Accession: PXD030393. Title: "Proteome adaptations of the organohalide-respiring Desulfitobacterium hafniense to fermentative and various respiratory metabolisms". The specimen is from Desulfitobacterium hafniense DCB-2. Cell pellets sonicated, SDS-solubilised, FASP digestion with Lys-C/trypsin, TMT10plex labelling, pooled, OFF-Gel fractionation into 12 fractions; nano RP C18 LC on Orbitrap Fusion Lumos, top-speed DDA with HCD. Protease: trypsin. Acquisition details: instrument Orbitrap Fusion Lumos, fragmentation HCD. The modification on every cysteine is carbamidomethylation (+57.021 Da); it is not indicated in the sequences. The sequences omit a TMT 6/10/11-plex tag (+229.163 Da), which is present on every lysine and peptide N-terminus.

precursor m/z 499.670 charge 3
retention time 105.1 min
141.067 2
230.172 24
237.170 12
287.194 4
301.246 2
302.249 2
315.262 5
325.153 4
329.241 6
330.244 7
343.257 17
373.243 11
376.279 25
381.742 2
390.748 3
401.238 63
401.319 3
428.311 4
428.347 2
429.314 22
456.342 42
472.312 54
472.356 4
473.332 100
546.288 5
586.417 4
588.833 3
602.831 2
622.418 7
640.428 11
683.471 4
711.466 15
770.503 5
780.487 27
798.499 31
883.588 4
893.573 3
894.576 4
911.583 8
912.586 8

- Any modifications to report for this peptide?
  Negative.

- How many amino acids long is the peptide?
  It has 10 residues.

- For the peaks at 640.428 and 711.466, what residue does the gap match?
  Gap 71.038: alanine (A), residue mass 71.037.

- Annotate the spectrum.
  376.279 is y1; 473.332 is y2; 237.170 is y2^2; 586.417 is y3; 343.257 is b1; 456.342 is b2; 640.428 is b4; 711.466 is b5; 798.499 is b6; 911.583 is b7; 622.418 is b4-18; 780.487 is b6-18; 893.573 is b7-18; 315.262 is a1; 428.347 is a2; 683.471 is a5; 770.503 is a6; 883.588 is a7; 230.172 is tag ion; 894.576 is b7-18 M+1; 912.586 is b7 M+1

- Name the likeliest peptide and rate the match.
  ILPSASLIPK, 0.99

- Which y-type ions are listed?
  y1, y2 and y3.

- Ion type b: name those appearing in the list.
  b1, b2, b4, b5, b6 and b7.